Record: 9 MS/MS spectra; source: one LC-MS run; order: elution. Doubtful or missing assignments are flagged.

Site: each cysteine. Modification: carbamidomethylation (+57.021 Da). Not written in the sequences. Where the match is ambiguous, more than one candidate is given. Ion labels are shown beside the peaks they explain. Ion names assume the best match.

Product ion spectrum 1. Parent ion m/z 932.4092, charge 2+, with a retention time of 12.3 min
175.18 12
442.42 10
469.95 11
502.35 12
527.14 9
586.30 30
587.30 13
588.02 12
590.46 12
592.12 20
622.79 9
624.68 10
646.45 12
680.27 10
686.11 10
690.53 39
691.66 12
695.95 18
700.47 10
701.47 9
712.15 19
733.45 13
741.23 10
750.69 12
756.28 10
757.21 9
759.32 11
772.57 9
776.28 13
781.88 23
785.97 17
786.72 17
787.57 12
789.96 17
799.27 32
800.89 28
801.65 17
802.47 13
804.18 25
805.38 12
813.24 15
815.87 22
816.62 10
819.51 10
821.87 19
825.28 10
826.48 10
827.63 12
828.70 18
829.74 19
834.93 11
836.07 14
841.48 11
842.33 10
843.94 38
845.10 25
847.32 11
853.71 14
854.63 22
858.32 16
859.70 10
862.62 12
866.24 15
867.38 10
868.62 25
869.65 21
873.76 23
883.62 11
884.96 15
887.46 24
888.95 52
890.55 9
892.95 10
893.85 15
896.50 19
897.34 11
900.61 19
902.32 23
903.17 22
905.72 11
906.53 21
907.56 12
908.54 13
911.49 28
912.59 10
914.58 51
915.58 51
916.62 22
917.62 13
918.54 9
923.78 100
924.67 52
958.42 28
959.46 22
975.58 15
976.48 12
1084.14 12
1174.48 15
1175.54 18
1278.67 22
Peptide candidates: unknown

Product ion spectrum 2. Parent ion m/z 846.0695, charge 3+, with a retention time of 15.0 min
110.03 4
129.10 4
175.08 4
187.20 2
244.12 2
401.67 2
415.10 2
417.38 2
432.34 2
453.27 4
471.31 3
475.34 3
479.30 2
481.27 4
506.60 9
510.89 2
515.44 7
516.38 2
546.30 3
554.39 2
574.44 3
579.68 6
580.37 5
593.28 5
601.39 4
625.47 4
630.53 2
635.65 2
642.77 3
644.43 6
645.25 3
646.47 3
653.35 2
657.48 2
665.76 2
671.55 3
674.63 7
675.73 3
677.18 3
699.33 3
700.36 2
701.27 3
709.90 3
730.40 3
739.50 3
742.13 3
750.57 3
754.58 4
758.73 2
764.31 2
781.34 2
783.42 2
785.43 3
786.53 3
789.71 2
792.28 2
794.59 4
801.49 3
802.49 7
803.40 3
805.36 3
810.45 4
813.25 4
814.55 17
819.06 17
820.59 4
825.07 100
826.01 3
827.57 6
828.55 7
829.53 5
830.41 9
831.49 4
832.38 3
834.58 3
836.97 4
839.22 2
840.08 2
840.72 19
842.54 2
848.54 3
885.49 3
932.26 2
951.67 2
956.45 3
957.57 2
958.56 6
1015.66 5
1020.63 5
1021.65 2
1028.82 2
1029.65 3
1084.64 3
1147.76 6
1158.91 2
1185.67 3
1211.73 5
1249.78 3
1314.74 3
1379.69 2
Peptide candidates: unknown

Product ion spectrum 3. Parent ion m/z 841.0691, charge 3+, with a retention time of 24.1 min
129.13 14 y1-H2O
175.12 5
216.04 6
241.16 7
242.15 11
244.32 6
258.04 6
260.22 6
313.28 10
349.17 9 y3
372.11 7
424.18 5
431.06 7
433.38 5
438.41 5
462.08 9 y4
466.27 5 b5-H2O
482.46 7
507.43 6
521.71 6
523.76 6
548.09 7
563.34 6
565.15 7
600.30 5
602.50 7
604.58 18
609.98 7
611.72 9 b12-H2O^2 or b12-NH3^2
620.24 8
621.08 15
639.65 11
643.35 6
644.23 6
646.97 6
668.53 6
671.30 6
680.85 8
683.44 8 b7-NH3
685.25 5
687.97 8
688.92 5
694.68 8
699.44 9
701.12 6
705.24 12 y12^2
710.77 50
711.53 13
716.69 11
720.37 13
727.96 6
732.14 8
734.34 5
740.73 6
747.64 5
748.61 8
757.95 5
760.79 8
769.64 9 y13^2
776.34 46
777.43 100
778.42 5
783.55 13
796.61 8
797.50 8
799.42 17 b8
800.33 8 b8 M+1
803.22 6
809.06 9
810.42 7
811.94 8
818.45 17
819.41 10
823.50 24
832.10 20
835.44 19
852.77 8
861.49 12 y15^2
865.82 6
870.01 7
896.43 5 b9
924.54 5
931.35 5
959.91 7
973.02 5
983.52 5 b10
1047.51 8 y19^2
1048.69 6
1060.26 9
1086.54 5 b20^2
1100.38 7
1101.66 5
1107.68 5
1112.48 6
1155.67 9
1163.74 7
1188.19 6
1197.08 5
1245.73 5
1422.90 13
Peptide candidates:
* KGLQGDTVPSKQEEQCDASLSDK selected as M+1	favoured

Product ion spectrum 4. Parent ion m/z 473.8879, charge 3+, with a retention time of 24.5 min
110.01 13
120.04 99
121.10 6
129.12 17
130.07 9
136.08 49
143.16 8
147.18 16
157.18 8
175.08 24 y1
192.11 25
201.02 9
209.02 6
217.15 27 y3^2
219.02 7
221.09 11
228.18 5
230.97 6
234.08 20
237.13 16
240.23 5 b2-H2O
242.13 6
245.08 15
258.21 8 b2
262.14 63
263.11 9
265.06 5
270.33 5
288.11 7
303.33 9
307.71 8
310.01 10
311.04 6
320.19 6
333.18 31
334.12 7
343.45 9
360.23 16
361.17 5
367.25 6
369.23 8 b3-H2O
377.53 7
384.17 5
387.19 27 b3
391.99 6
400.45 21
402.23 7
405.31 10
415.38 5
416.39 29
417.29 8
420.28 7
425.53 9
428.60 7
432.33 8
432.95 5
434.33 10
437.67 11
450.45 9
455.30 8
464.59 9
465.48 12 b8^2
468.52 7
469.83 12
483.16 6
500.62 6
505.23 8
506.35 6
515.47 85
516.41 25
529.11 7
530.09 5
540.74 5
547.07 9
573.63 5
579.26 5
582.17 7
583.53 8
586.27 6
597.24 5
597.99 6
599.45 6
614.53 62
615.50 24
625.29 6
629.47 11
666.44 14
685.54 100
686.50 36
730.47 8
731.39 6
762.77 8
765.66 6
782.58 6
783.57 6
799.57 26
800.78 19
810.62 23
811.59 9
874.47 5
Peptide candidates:
* EKEIDNAEGEER selected as M+1	favoured
* EAEGEAGEVNAQSK selected as M+1	outside chance

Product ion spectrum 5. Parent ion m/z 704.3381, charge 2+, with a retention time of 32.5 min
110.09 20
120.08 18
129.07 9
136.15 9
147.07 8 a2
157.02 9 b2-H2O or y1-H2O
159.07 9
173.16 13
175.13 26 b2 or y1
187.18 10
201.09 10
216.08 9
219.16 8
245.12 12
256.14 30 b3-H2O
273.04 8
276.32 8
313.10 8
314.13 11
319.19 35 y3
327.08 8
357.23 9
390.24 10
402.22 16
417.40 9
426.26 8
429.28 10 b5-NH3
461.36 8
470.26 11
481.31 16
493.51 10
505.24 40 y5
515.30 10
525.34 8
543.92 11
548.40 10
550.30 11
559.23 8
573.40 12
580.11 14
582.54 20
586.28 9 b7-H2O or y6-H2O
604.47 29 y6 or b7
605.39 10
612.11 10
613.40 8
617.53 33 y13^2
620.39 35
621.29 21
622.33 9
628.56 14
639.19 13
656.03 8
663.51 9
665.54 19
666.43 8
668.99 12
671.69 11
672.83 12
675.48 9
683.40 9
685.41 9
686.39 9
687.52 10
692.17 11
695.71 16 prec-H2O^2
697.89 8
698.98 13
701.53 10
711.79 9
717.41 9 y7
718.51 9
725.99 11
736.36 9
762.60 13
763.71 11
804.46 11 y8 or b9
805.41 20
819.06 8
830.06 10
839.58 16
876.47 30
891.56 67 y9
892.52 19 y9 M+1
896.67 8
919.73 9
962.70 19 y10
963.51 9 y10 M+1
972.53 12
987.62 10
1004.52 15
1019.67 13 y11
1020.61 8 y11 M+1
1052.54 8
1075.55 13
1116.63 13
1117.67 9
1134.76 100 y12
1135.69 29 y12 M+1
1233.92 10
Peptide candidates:
* SSVN[Deamidated]GASSLVADGSR	probable
Calculated mass: 1406.6638 Da
Precursor mass error: -1.5 ppm
Intensity explained: 37%
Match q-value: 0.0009
Source protein: Leucine rich repeat protein (TGME49_313370, A0A125YQX7)
Order not fixed by the main ion series: L9-V10, A11-D12, G13-R15

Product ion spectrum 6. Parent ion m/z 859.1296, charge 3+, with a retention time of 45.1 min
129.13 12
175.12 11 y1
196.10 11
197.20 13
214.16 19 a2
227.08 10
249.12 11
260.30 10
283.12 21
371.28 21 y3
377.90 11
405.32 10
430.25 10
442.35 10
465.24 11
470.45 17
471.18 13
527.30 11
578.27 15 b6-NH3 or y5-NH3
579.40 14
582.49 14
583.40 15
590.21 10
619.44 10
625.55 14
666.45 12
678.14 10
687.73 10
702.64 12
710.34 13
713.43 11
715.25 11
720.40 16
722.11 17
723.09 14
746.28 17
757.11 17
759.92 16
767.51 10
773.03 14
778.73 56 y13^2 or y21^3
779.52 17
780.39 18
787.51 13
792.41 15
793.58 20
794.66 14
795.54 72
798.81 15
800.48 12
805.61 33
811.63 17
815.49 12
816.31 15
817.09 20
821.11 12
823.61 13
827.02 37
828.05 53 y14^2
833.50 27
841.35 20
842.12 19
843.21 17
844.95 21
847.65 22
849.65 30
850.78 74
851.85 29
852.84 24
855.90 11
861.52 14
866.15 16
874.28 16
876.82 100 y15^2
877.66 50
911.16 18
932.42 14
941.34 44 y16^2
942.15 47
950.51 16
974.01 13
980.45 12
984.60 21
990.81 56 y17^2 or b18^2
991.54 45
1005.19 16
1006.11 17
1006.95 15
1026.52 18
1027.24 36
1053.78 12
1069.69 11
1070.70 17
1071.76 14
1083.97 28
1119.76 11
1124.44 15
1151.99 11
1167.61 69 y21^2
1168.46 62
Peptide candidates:
* QLPANAVEPVHPLTVRPCSHVPR selected as M+1	probable
Calculated mass: 2573.3649 Da
Intensity explained: 21%
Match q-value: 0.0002
Source protein: B-box zinc finger domain-containing protein (TGME49_271880, S8EYN4)
Order not fixed by the main ion series: Q1-L2, P3-V7, V10-H20, V21-P22

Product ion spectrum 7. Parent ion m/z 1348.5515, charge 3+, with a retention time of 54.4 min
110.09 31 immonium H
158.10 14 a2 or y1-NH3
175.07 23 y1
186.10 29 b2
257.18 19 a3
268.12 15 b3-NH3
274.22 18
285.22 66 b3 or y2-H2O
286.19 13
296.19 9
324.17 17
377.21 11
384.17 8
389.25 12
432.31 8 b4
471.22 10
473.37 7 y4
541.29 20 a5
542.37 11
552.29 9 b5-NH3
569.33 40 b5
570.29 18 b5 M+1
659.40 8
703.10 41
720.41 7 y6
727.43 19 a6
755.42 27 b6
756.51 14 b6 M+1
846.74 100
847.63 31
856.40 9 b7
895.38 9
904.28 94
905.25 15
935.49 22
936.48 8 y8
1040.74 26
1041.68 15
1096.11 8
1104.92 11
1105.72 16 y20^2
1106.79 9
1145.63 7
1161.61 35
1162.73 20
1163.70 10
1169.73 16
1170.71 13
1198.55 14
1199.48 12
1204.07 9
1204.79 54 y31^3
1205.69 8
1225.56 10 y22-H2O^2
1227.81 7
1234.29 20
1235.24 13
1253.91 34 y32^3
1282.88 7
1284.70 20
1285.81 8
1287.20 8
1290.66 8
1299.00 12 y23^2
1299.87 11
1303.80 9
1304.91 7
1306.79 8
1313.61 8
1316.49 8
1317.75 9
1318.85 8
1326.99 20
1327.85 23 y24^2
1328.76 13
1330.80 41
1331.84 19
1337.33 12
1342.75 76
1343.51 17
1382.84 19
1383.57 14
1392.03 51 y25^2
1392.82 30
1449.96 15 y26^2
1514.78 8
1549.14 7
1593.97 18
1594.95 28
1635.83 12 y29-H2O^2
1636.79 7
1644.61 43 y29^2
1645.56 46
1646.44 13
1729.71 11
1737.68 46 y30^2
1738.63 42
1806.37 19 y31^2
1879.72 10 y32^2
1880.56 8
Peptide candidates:
* NAVFHWTCEDEGEEEESADDASESRPESQ[Deamidated]SCGLQR selected as M+1	probable
Calculated mass: 4041.6137 Da
Intensity explained: 37%
Source protein: NUP210 Ig-like domain-containing protein (TGME49_297745, S8GJZ6)
Order not fixed by the main ion series: N1-A2, C8-E9, E16-E27, S28-Q29, S30-C31, G32-Q34

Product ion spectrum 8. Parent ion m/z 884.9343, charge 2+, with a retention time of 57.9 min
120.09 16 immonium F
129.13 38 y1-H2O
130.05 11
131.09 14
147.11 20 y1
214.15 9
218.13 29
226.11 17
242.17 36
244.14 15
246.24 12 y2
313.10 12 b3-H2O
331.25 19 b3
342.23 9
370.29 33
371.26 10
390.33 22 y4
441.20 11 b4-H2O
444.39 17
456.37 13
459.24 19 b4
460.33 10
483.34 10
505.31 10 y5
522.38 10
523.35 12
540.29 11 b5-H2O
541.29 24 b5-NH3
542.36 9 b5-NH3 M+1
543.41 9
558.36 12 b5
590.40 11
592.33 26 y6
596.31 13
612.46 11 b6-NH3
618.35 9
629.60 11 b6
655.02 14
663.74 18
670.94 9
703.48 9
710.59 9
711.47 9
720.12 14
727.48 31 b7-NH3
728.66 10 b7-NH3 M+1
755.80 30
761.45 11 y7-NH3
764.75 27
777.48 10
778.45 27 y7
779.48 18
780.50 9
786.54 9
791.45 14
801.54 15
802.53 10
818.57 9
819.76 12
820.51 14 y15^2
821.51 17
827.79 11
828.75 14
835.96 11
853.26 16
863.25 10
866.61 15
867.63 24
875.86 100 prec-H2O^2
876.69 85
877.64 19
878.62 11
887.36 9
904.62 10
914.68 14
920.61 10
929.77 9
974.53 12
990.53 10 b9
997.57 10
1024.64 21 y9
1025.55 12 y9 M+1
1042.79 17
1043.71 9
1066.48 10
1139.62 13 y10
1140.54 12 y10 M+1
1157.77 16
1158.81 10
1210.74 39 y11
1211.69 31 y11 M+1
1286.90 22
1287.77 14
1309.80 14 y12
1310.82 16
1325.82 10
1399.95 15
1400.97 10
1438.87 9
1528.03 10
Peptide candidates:
* QSDKVADFVWSDGSVK selected as M+1	secure
Calculated mass: 1766.8475 Da
Intensity explained: 38%
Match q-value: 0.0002
Source protein: poly(ADP-ribose) glycohydrolase (TGME49_280380, A0A125YTH0)
Order not fixed by the main ion series: S2-D3, F8-V9, G13-S14

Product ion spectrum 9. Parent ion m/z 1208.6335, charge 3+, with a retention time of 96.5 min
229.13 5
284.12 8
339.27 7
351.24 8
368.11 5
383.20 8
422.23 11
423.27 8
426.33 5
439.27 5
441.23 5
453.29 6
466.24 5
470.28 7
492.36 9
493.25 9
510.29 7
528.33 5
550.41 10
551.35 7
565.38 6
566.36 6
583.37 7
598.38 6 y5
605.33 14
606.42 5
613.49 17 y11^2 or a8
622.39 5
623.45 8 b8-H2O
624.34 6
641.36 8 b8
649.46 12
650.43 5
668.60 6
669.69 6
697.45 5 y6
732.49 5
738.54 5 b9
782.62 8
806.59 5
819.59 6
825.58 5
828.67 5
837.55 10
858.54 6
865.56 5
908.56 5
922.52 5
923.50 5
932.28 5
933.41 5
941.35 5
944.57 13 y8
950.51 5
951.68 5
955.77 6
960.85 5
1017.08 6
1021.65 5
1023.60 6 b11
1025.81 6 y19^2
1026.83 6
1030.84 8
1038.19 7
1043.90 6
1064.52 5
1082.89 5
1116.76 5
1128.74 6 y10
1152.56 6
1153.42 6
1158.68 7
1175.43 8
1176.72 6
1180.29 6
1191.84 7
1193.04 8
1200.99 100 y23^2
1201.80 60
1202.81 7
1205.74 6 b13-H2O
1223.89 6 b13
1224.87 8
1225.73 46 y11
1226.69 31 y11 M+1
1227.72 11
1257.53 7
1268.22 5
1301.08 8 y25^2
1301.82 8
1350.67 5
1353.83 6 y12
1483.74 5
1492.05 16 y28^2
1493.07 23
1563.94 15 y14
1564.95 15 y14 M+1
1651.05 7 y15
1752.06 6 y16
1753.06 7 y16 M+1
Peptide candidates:
* ISTGPGGAPWVSLPPGVAQVTSPLQPALSCVGQHTR selected as M+1	favoured
* ISTGPGGAPWVSLPPGVAQ[Deamidated]VTSPLQPALSCVGQHTR	outside chance
Source protein: Myosin J (TGRH88_072430, A0A7J6K1W9)

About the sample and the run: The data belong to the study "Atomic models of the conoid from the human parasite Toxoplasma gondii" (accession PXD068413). The specimen is from Toxoplasma gondii. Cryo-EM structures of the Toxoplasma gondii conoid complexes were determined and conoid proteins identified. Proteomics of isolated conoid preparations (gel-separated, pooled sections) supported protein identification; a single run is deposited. Peptides were generated by digestion with trypsin. Note that the instrument was Orbitrap Eclipse. The fragment scans are low resolution (about ±0.5 m/z).